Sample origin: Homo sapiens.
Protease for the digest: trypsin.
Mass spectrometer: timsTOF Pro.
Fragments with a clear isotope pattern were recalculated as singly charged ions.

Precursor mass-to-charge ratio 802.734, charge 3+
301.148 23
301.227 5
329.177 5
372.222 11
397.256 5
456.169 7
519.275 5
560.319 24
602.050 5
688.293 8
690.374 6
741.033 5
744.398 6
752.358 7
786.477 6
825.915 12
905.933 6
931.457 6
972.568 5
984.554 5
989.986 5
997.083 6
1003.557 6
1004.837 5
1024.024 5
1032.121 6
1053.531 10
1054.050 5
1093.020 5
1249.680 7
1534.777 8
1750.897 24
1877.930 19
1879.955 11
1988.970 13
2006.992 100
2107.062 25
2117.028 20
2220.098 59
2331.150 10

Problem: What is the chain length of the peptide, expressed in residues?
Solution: 19 residues.

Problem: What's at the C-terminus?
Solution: Lysine [K].

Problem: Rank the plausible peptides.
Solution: {"SVNVEQTDFHYNWLIYHLK": "very strong, 99%"}

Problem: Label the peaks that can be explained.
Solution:
b3	301.15
y3	397.26
y4	560.32
y6	786.48
y7	972.57
y16(2+)	1053.53
y9	1249.68
y14	1877.93
y15-H2O	1988.97
y15	2006.99
y17	2220.10

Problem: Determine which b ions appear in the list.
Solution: b3.

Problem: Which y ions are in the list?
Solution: y3, y4, y6, y7, y9, y14, y15, y16 and y17.